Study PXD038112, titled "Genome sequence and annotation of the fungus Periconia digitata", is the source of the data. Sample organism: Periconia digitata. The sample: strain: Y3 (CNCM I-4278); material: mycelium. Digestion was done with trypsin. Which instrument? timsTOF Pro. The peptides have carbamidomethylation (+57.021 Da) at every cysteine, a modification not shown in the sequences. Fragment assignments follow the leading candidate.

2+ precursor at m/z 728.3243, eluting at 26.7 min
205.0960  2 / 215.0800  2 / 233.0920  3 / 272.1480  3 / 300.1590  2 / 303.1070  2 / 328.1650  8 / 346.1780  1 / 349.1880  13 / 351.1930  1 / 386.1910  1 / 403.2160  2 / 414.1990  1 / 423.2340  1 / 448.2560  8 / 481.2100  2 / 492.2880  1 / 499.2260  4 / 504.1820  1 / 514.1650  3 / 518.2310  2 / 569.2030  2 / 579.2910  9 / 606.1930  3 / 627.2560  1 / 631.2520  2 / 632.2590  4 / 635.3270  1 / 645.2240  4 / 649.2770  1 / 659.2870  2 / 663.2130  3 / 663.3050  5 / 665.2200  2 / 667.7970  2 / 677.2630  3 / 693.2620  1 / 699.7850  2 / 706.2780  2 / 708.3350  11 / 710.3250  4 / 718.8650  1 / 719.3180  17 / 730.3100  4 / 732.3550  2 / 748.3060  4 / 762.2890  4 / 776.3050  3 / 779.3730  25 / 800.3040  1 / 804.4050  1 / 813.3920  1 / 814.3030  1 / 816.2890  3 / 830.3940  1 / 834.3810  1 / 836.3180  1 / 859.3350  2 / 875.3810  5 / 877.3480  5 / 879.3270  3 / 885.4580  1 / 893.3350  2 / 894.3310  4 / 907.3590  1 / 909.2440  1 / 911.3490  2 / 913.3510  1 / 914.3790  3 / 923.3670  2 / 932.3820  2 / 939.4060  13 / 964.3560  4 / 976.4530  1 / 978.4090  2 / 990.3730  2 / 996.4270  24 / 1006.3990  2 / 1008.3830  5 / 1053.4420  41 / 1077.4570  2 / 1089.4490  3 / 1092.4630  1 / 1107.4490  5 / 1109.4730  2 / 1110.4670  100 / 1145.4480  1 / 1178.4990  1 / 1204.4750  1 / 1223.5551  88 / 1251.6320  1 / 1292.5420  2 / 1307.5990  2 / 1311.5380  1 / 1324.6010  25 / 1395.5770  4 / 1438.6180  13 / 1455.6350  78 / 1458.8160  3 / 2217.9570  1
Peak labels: 205.0960 (a2); 215.0800 (b2-H2O); 233.0920 (b2); 328.1650 (b3-H2O); 346.1780 (b3); 349.1880 (y3); 448.2560 (y4); 499.2260 (b6-H2O); 518.2310 (y10-H2O^2); 579.2910 (y5); 649.2770 (a7); 677.2630 (b7); 708.3350 (y6); 719.3180 (precursor-H2O^2); 730.3100 (b8-H2O); 748.3060 (b8); 779.3730 (y7); 859.3350 (b9-H2O); 877.3480 (b9); 939.4060 (y8); 978.4090 (y9-H2O); 990.3730 (b10-H2O); 996.4270 (y9); 1008.3830 (b10); 1053.4420 (y10); 1089.4490 (b11-H2O); 1092.4630 (y11-H2O); 1107.4490 (b11); 1110.4670 (y11); 1223.5551 (y12); 1324.6010 (y13); 1455.6350 (precursor)
Call: MTLGGGCAEMVMAK (confidence 99%)
Mods: only the fixed ones
Calculated mass: 1454.6390 Da
Intensity explained: 77%
Backbone bonds with an ion: 11 of 13
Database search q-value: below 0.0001
Source protein: T-complex protein 1 subunit beta (PDIGIT_LOCUS14949, A0A9W4XRN8)
Neutral mass: 1454.634 Da
Order not shown by the fragments: M12-K14